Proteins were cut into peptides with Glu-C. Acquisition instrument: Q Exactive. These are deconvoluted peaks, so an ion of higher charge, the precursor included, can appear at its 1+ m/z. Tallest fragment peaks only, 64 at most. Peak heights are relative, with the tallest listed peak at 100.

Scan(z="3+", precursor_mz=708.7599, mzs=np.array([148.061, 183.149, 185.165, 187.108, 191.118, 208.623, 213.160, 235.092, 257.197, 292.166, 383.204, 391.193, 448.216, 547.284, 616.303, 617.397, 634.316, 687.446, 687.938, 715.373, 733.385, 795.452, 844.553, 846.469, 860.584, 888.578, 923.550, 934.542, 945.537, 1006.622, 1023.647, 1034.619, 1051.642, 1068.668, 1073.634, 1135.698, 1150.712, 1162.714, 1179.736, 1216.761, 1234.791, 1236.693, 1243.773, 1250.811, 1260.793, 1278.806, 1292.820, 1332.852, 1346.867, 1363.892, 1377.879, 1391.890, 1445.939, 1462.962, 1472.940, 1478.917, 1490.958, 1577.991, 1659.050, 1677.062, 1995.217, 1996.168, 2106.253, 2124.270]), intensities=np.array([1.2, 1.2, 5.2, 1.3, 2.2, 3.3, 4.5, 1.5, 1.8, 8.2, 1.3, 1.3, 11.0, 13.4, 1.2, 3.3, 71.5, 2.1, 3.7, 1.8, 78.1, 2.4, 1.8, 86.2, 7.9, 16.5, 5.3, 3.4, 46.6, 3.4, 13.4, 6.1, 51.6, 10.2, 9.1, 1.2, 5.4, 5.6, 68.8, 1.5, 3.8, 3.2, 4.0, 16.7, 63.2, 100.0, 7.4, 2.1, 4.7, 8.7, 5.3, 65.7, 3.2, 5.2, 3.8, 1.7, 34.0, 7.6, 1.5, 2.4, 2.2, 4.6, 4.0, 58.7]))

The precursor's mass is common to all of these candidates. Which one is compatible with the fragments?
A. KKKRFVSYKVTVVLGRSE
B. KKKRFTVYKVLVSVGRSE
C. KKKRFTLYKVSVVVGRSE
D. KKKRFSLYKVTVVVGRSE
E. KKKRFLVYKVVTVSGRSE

Option: B; peptide: KKKRFTVYKVLVSVGRSE.

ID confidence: firm
Annotated peaks: 148.061 -> y1 | 185.165 -> internal VL-CO | 187.108 -> internal VS | 213.160 -> internal VL | 235.092 -> y2 | 257.197 -> b2 | 292.166 -> internal YK | 391.193 -> y3 | 448.216 -> y4 | 547.284 -> y5 | 616.303 -> y6-H2O | 634.316 -> y6 | 687.446 -> b11-H2O^2 | 687.938 -> b11-NH3^2 | 715.373 -> y7-H2O | 733.385 -> y7 | 846.469 -> y8 | 860.584 -> a7 | 888.578 -> b7 | 934.542 -> y16^2 | 945.537 -> y9 | 1023.647 -> a8 | 1034.619 -> b8-NH3 | 1051.642 -> b8 | 1073.634 -> y10 | 1162.714 -> b9-NH3 | 1179.736 -> b9 | 1236.693 -> y11 | 1250.811 -> a10 | 1260.793 -> b10-H2O | 1278.806 -> b10 | 1363.892 -> a11 | 1391.890 -> b11 | 1462.962 -> a12 | 1472.940 -> b12-H2O | 1490.958 -> b12 | 1577.991 -> b13 | 1659.050 -> b14-H2O | 1677.062 -> b14 | 1996.168 -> y17 | 2124.270 -> precursor